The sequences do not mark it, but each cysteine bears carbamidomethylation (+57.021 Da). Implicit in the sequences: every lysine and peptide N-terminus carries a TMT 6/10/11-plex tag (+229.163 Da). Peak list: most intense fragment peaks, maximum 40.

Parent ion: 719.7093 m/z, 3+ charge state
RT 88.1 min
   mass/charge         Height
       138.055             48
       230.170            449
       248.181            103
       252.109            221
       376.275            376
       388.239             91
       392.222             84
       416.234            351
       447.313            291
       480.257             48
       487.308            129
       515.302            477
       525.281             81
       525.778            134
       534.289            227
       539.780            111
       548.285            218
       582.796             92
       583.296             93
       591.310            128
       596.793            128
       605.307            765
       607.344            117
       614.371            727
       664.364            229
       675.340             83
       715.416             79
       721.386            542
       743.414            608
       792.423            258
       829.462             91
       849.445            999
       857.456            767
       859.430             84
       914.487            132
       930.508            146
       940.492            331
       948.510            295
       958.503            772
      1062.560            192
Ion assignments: cleaved tag at 230.170, internal HN at 252.109, y1 at 376.275, a2 at 388.239, b2 at 416.234, y2 at 447.313, a3 at 487.308, b3 at 515.302, b8(2+) at 548.285, b9-NH3(2+) at 596.793, b9(2+) at 605.307, y3 at 607.344, b4 at 614.371, y4 at 664.364, a5 at 715.416, y5 at 721.386, b5 at 743.414, y6 at 792.423, a6 at 829.462, y7 at 849.445, b6 at 857.456, a7 at 930.508, b7-H2O at 940.492, y8 at 948.510, b7 at 958.503, y9 at 1062.560
Match: GEVVENTHNVGAGGCAK (99%)
Mods: only the fixed ones
Chemical formula: C84[13C]8H151N25[15N]2O30S
Mass error: +0.5 ppm
Matched intensity: 87%
Species: Homo sapiens
Observed mass: 2156.106 Da

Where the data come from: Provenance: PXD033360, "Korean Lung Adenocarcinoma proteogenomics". The origin of the sample is Homo sapiens. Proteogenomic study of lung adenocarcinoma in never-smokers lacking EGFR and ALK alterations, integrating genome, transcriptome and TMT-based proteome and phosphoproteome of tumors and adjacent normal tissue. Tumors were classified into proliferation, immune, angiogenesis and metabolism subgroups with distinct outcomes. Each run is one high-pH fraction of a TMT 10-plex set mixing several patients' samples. Recorded for this sample: material: lung tissue; clinical group: never-smoker lung adenocarcinoma without EGFR or ALK alteration; extract: tryptic peptides, high-pH reversed-phase fraction, global proteome; fraction: 2. Proteins were subjected to digestion with trypsin. Instrument: Q Exactive; fragmentation: HCD.